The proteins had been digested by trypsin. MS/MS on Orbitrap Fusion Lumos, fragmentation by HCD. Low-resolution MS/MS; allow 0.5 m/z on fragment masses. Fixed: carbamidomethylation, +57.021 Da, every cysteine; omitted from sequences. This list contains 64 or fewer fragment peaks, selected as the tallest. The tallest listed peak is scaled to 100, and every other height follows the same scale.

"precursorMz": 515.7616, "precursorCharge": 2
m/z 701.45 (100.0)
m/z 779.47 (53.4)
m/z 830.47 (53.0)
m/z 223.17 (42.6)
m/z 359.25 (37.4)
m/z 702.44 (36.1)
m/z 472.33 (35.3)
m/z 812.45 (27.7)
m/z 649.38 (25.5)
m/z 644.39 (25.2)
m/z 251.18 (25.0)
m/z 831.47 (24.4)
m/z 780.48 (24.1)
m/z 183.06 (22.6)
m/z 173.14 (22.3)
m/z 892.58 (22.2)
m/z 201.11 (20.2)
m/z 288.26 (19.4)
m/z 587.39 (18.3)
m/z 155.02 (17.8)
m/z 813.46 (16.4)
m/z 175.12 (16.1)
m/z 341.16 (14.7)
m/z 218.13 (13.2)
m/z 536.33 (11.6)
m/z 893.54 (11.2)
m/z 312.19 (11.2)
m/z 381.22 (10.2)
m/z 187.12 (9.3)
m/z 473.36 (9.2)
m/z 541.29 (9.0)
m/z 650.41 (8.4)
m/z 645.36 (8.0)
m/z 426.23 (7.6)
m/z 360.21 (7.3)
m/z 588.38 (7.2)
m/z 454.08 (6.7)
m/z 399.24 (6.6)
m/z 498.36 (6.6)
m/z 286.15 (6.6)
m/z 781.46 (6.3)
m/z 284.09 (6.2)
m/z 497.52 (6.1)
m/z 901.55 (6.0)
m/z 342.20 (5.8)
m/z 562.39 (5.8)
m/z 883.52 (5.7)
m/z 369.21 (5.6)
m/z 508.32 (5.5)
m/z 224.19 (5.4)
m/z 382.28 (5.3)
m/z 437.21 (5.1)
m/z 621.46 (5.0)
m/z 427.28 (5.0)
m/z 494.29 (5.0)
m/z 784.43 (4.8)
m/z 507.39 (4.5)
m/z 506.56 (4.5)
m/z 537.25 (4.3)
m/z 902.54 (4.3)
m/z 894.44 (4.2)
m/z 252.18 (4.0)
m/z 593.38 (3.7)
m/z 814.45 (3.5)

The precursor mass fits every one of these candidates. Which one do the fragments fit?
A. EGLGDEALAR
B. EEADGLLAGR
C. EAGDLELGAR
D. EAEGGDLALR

D = EAEGGDLALR. In terms of matched b and y ions, the counts are 5 for A, 3 for B, 4 for C and 10 for D.

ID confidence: confident
Annotation: a2 (173.14) | y1 (175.12) | b2-H2O (183.06) | b2 (201.11) | y2 (288.26) | b3-H2O (312.19) | y3-H2O (341.16) | y3 (359.25) | y3 isotope (360.21) | b4-H2O (369.21) | b5-H2O (426.23) | y4 (472.33) | y4 isotope (473.36) | b6-H2O (541.29) | y5 (587.39) | y5 isotope (588.38) | y6 (644.39) | y6 isotope (645.36) | y7 (701.45) | y7 isotope (702.44) | y8-H2O (812.45) | y8 (830.47) | y8 isotope (831.47) | y9-H2O (883.52) | y9 (901.55) | y9 isotope (902.54)